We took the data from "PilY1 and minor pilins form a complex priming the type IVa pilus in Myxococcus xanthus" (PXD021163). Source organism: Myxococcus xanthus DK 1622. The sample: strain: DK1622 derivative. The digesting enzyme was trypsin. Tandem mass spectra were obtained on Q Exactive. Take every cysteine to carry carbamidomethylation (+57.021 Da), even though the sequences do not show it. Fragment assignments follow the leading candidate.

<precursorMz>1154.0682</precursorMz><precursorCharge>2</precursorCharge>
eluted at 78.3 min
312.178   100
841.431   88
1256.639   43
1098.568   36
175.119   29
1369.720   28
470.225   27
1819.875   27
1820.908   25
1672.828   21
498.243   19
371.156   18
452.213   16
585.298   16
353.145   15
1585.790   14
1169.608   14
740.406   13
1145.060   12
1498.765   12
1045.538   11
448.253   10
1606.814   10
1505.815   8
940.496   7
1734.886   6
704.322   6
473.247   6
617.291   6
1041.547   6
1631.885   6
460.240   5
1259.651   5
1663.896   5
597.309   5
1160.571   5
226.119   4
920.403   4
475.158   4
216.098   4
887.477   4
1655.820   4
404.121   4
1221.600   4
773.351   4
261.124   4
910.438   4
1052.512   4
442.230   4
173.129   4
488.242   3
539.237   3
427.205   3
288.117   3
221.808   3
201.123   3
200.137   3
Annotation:
175.119 → y1 +R
312.178 → y2 +H
427.205 → y3 +D
498.243 → y4 +A
597.309 → y5 +V
841.431 → y7 +PF
940.496 → y8 +V
1041.547 → y9 +T
1098.568 → y10 +G
1169.608 → y11 +A
1256.639 → y12 +S
1369.720 → y13 +L
1498.765 → y14 +E
1585.790 → y15 +S
1672.828 → y16 +S
288.117 → b3 +EGT
1052.512 → y20-NH3++
371.156 → b4-H2O
470.225 → b5-H2O
617.291 → b6-H2O
704.322 → b7-H2O
920.403 → b9-H2O
1145.060 → precursor-H2O++
173.129 → internal-TV-CO
201.123 → internal-TV
216.098 → internal-SAG
Best candidate: EGTTVFSSELSAGTVPFVADHR
Estimated probability: 0.99
Chemical formula: C101H155N27O35; Theoretical neutral mass: 2306.1179 Da; Precursor mass error: +1.7 ppm; Explained intensity: 68%; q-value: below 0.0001; Protein's organism: Myxococcus xanthus; Residues the ladder does not order: E1-T3, T4-F6, P16-F17